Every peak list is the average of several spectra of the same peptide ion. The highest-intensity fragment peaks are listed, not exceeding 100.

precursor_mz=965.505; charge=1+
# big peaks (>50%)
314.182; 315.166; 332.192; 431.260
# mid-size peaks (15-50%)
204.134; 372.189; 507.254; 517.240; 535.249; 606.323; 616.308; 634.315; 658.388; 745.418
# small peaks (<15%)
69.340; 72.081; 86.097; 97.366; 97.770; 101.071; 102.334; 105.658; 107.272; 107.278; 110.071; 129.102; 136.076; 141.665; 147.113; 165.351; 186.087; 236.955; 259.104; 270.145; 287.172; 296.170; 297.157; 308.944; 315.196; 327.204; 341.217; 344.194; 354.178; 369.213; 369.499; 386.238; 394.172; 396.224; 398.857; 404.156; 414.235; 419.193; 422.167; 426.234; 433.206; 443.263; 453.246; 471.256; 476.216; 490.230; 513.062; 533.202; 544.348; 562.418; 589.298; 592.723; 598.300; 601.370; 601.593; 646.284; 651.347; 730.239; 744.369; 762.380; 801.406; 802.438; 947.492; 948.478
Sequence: YGSGGLVQGK [0.99]
Modifications: none
Share of listed intensity explained: 73%
Bond coverage: 9 of 9
From protein: NADPH:quinone oxidoreductase MdaB (mdaB, P0AEY5)
Location: 108-117
Labelled peaks: 72.08 = V immonium | 86.10 = L/I immonium | 101.07 = Q immonium | 129.10 = y1-H2O+ | 136.08 = Y immonium | 147.11 = y1+ | 186.09 = int QG | 204.13 = y2+ | 259.10 = int GSGG | 314.18 = y3-H2O+ | 315.17 = int SGGL | 327.20 = int GGLV | 332.19 = y3+ | 341.22 = int LVQ | 394.17 = a5+ | 404.16 = b5-H2O+ | 422.17 = b5+ | 431.26 = y4+ | 507.25 = a6+ | 517.24 = b6-H2O+ | 535.25 = b6+ | 544.35 = y5+ | 601.37 = y6+ | 606.32 = a7+ | 616.31 = b7-H2O+ | 634.32 = b7+ | 658.39 = y7+ | 744.37 = b8-H2O+ | 745.42 = y8+ | 762.38 = b8+ | 802.44 = y9+ | 947.49 = precursor-H2O+ | 948.48 = precursor-NH3+

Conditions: The specimen is from Escherichia coli. Fragmented by HCD.